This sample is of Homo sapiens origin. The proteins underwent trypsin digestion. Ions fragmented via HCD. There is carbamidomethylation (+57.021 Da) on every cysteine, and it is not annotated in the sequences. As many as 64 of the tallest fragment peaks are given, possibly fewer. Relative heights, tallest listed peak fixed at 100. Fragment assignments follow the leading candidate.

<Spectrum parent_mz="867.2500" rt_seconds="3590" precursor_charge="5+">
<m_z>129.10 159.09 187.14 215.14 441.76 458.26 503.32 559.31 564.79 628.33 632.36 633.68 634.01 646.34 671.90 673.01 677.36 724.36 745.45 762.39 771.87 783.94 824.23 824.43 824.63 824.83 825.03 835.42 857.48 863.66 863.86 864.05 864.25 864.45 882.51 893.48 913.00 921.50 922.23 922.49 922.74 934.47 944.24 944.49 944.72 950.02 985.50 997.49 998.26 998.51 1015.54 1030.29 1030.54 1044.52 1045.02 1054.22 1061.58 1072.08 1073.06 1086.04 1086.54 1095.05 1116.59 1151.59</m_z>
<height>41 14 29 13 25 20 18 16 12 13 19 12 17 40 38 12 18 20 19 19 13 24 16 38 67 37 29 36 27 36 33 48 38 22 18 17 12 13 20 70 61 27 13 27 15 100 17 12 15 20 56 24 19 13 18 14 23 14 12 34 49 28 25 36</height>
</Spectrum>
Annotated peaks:
- y1-H2O, 129.10
- imm. W, 159.09
- a2, 187.14
- b2, 215.14
- y8++, 441.76
- b4, 458.26
- y5, 503.32
- b5, 559.31
- b6-H2O, 628.33
- y6, 632.36
- y17+++, 633.68
- y17+++ iso1, 634.01
- b6, 646.34
- y12++, 671.90
- b17+++, 673.01
- y18+++, 677.36
- y7, 745.45
- y14++, 783.94
- y36^5, 824.23
- y36^5 iso1, 824.43
- y36^5 iso2, 824.63
- y36^5 iso3, 824.83
- y15++, 857.48
- y8, 882.51
- y16-NH3++, 913.00
- y16++, 921.50
- b16++, 944.49
- y17++, 950.02
- b10, 985.50
- y18++, 1015.54
- b18++, 1044.52
- b18++ iso1, 1045.02
- y27+++, 1054.22
- y19++, 1072.08
- b19-H2O++, 1086.04
- b19-NH3++, 1086.54
- b19++, 1095.05
- b20++, 1151.59
Likeliest peptide: TLKDTSPGGQWWNFLREATIMGQFSHPHILHLEGVVTK isolated at M+1 90%
Modifications: none
Intensity explained: 60%
Organism: Homo sapiens
Measured neutral mass: 4331.214 Da (M+1 peak)